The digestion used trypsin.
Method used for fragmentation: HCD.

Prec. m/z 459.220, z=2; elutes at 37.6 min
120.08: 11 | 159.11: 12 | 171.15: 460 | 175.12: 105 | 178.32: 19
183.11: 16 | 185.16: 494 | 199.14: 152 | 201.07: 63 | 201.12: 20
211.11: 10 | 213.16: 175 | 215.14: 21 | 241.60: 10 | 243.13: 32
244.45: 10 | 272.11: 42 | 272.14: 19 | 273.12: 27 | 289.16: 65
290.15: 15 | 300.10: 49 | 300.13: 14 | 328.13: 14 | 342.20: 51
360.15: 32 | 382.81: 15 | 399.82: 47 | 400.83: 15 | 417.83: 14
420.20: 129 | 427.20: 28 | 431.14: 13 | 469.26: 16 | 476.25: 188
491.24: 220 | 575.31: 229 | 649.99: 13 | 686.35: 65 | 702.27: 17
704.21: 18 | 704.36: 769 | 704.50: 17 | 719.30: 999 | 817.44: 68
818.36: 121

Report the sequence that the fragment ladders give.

A precursor at m/z 459.220 with charge 2+ means a neutral mass of 916.425 Da.

We read the y series from the C-terminus, starting from water plus a proton (19.018):
y1 175.12: +156.10 = R
y(n) 289.16: +114.04 = possibly N, or G + G
y(n) 420.20: +131.04 = M
y(n) 491.24: +71.04 = A
y(n) 719.30: +228.06 = C(+125.05)
y(n) 818.36: +99.06 = V
Gap from the last y ion to MH+: 99.07 = V

b series, read from the N-terminus, beginning at a proton (1.007):
b2 199.14: +198.13 = possibly V + V
b3 427.20: +228.06 = C(+125.05)

Partial sequence: VVC[+125.0477]AM[114.04 Da]R.

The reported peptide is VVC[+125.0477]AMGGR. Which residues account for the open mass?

- GG: calculated 114.043, observed 114.04
Peptide mass: 916.426 Da (calculated).

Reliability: 99%
Assignments: y1+ (175.12); y3+ (289.16); y4+ (420.20); y5+ (491.24); y6+ (719.30); y6++ (360.15); y7+ (818.36); b2+ (199.14); b3+ (427.20); y3-NH3+ (272.14); y6-NH3+ (702.27); a2+ (171.15); C[+125.0477]A-CO internal (272.11); C[+125.0477]A internal (300.10); VC[+125.0477] internal (328.13); C[+125.0477]AM internal (431.14)